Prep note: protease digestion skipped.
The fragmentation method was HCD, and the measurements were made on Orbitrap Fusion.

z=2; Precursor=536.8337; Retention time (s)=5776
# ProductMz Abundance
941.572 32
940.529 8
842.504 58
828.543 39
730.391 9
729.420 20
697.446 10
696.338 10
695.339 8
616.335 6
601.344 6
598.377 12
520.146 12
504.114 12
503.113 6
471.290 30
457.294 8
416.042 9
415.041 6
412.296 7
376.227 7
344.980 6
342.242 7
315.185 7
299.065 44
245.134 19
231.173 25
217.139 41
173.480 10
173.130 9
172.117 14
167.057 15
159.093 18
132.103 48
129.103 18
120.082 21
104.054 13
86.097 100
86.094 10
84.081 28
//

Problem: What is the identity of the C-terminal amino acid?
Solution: The residue is leucine or isoleucine (L/I).

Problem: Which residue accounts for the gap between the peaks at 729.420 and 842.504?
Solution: That is a gap of 113.084, so it matches leucine or isoleucine (L/I) (residue mass 113.084).

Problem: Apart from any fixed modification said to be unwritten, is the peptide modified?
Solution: Nope.

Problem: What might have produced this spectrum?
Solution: MIWKGLIVL
How sure: near certain

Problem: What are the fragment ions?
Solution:
Imm-K-17: 84.081
Imm-L/I: 86.097
Imm-M: 104.054
y1: 132.103
Imm-W: 159.093
a2: 217.139
y2: 231.173
b2: 245.134
int(WK): 315.185
int(KGLI): 412.296
b8^2+: 471.290
b5: 616.335
b6: 729.420
y7: 828.543
b7: 842.504
b8: 941.572

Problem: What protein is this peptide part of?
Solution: Signal peptidase complex catalytic subunit SEC11C (SEC11C, Q9BY50), residues 46 to 54.

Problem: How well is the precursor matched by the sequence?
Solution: The theoretical value, m/z 536.8330, yields a relative error of +1.3 ppm.

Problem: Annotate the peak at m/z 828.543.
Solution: That's y7 at m/z 828.543, in other words the last 7 residues (WKGLIVL), charge 1+.